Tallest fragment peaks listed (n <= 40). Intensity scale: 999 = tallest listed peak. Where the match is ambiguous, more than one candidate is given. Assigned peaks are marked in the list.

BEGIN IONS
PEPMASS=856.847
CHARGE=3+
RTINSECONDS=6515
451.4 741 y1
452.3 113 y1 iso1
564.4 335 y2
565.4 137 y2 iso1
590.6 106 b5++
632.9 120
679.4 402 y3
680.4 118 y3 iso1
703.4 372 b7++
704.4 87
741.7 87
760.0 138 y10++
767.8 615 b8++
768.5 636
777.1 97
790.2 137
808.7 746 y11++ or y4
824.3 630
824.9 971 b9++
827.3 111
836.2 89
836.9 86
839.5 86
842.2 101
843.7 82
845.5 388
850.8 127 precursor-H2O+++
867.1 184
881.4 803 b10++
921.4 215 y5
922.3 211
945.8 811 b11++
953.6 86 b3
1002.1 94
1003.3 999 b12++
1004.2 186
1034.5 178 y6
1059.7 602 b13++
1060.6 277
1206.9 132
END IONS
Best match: (+304.21)-K(+304.21)ESPELLELIEDLK(+304.21)
Conf.: near certain, 99%
Also possible: n/a
Mods: a TMTpro tag on the N-terminus, a TMTpro tag on K1 and a TMTpro tag on K14 | Calculated mass: 2567.5244 Da | Share of listed intensity explained: 69% | From protein: Something about silencing protein 10 (UTP3, Q9NQZ2) | Protein's organism: Homo sapiens

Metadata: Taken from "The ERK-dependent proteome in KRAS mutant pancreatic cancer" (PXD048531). The biological source of the sample is Homo sapiens. Sample conditions: material: cultured cells; health: pancreatic ductal adenocarcinoma (KRAS mutant); extract: total peptides (global proteome); multiplexed conditions: SCH772984 1 uM vs vehicle (DMSO), 1 h and 24 h; fraction: 8. Peptides were generated by digestion with trypsin. Instrument = Orbitrap Fusion Lumos; fragmentation = CID. Fragment masses are of low resolution, good to about 0.5 m/z.